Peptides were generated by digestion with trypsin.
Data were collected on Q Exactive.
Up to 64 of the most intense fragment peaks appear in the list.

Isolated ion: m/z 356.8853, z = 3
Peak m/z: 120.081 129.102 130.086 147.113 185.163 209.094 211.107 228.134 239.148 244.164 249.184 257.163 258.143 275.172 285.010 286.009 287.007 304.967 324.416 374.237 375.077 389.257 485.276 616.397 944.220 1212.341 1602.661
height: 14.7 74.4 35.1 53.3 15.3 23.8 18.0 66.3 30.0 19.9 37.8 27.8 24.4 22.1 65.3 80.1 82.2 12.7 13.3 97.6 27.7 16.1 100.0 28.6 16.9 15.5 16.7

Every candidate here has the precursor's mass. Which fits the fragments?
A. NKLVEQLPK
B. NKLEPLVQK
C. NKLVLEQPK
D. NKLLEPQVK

B fits best.

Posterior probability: 0.98
Annotated peaks: 485.28 = b4; 374.24 = y3; 129.10 = y1-H2O; 147.11 = y1; 130.09 = y1-NH3; 257.16 = y2-H2O; 258.14 = y2-NH3; 275.17 = y2; 244.16 = y4++